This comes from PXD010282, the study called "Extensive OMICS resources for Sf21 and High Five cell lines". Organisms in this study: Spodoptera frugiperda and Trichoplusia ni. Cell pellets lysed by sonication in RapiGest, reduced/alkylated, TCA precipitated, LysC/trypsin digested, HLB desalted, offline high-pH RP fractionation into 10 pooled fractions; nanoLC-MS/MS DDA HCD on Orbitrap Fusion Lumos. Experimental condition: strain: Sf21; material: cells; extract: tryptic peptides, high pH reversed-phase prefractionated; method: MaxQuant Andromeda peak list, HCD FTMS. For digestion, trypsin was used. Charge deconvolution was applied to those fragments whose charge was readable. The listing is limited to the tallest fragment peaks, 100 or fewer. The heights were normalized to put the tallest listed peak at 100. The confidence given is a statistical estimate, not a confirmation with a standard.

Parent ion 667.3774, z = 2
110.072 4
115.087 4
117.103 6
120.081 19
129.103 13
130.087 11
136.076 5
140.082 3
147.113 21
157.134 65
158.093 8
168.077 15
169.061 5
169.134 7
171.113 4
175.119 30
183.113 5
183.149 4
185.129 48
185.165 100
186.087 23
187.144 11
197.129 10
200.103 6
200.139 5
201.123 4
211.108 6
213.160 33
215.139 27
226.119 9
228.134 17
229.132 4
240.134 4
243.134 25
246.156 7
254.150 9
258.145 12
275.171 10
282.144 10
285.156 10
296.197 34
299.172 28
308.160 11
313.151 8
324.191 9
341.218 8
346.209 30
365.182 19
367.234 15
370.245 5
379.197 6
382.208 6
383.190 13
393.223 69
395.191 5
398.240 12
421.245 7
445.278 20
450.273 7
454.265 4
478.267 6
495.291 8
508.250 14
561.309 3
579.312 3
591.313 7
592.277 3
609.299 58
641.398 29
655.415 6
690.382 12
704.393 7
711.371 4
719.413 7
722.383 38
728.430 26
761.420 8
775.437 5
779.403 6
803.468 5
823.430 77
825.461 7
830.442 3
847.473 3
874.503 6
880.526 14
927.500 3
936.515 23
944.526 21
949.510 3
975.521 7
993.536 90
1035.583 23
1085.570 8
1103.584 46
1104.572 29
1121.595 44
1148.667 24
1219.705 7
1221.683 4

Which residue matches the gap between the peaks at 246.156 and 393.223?
Peak-to-peak difference 147.067; matches phenylalanine (F), residue mass 147.068.

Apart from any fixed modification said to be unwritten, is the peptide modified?
No, nothing to report.

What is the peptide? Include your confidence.
- IVQGLTITDFAR (prob. 0.99)

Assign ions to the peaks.
| m/z | ion |
|---|---|
| 120.081 | F immonium |
| 158.093 | y1-NH3 |
| 171.113 | internal-GL |
| 175.119 | y1 |
| 185.165 | a2 |
| 186.087 | internal-QG |
| 187.144 | internal-LT-CO |
| 197.129 | internal-LT-H2O |
| 200.139 | internal-VQ-CO |
| 213.160 | b2 |
| 215.139 | internal-LT |
| 228.134 | internal-VQ |
| 229.132 | y2-NH3 |
| 246.156 | y2 |
| 285.156 | internal-VQG |
| 299.172 | internal-QGL |
| 324.191 | b3-NH3 |
| 341.218 | b3 |
| 370.245 | a4 |
| 393.223 | y3 |
| 398.240 | b4 |
| 508.250 | y4 |
| 592.277 | y5-NH3 |
| 609.299 | y5 |
| 722.383 | y6 |
| 823.430 | y7 |
| 936.515 | y8 |
| 975.521 | y9-H2O |
| 993.536 | y9 |
| 1103.584 | y10-H2O |
| 1104.572 | y10-NH3 |
| 1121.595 | y10 |

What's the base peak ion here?
Assignment for m/z 185.165: a2, i.e. the first 2 residues (IV), charge 1+, minus CO.

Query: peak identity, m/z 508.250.
m/z 508.250 = y4; the last 4 residues (DFAR), charge 1+.

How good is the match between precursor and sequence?
By calculation the m/z is 667.3774, which means an error of +0.1 ppm.